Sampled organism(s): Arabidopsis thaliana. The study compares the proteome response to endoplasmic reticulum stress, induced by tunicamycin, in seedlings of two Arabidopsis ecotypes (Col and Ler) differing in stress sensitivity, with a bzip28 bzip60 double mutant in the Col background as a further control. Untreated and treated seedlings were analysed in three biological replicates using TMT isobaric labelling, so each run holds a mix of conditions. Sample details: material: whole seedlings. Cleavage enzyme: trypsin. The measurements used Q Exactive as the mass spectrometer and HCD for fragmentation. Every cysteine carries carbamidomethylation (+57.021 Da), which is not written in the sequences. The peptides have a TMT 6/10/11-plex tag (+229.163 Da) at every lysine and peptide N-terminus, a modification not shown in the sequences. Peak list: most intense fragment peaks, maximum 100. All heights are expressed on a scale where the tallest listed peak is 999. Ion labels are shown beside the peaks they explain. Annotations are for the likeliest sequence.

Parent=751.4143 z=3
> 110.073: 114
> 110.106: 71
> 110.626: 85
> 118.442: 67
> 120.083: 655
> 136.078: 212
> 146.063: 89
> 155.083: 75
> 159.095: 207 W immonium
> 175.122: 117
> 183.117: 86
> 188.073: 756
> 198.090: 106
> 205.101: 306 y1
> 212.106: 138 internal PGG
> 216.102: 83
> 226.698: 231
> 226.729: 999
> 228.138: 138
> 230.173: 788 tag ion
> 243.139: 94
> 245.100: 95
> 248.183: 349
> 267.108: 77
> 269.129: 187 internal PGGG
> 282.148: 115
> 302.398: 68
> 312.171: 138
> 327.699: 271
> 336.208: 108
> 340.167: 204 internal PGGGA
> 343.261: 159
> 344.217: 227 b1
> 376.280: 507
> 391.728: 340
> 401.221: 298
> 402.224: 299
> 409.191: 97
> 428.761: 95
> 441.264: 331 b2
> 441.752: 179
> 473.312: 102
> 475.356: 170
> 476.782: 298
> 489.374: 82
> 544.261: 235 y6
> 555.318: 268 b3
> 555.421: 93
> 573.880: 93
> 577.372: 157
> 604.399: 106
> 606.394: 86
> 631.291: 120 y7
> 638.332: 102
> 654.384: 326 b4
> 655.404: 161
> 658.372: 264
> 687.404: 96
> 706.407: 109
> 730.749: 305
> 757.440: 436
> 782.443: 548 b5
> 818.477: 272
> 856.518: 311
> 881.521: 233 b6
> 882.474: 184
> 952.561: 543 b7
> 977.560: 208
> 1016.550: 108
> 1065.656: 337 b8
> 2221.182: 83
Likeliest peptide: NPNVQVAIIEQSVSPGGGAW
Conf.: very high
Mods: only the fixed ones | Chemical formula: C97[13C]4H159N26[15N]O31 | Theoretical neutral mass: 2251.1800 Da | Intensity explained: 31% | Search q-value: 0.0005 | Source protein: Thiamine thiazole synthase, chloroplastic (THI1, Q38814) | Species: Arabidopsis thaliana | Cleavage: one end was not made by the enzyme